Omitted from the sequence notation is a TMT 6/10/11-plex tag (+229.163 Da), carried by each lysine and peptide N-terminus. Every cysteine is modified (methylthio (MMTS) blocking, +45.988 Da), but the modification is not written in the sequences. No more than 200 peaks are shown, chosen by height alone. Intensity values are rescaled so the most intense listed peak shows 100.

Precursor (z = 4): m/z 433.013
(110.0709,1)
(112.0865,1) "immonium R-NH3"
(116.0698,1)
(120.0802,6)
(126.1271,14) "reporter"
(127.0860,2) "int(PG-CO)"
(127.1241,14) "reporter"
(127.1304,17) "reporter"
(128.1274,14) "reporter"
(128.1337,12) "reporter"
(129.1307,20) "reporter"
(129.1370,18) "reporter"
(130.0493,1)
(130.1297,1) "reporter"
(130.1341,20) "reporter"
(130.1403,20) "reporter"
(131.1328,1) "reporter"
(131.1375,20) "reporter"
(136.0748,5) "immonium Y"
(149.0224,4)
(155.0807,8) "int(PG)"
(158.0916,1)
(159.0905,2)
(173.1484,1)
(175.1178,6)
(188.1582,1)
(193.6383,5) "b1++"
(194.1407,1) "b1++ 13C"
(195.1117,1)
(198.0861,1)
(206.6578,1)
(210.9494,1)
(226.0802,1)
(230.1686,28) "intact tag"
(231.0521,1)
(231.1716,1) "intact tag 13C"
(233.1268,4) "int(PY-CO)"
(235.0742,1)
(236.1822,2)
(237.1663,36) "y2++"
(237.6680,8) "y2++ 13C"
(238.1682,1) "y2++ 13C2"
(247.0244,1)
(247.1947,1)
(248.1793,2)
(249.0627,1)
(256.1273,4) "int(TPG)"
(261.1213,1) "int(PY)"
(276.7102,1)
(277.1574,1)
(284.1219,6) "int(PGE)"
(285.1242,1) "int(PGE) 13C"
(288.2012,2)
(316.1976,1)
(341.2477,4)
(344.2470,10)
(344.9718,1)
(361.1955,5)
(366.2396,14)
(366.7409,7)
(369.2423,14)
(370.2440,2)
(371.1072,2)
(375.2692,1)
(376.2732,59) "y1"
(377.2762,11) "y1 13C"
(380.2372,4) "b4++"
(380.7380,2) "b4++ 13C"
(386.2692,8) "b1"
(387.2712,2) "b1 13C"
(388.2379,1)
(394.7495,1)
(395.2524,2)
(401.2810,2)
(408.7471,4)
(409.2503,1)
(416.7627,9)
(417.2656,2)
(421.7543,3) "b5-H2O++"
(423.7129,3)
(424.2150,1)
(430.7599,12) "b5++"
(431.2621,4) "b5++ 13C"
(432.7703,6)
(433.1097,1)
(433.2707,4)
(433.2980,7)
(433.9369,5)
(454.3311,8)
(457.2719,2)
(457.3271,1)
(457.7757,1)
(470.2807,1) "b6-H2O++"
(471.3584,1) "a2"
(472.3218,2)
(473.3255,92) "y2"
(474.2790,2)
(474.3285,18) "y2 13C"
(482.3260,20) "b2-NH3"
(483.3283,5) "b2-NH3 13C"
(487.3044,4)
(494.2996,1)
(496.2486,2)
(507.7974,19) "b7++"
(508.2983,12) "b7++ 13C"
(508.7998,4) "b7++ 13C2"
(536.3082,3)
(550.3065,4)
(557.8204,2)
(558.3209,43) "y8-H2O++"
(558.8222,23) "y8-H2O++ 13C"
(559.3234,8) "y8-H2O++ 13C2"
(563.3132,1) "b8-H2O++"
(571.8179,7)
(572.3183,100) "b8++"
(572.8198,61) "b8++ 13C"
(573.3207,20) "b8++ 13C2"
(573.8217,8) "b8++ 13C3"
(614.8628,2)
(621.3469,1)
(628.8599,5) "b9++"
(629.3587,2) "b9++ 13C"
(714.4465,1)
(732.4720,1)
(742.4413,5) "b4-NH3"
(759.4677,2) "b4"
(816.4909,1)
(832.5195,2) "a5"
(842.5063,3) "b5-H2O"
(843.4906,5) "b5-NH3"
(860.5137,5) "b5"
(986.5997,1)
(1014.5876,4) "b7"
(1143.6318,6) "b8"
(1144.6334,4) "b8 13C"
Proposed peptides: {"RIPYTPGEIPK": 0.99}
Modifications: only the fixed ones
Molecular formula: C75[13C]8H135N17[15N]2O20
Theoretical neutral mass: 1728.0340 Da
Backbone bonds with an ion: 7 of 10
Neutral mass: 1728.023 Da
Order not shown by the fragments: I2-Y4, P6-G7

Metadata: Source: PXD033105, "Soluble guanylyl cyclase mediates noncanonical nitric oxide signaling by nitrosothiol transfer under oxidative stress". Species listed for the study: Mus musculus and Rattus norvegicus. Digestion was done with trypsin. The spectra were recorded on Q Exactive HF.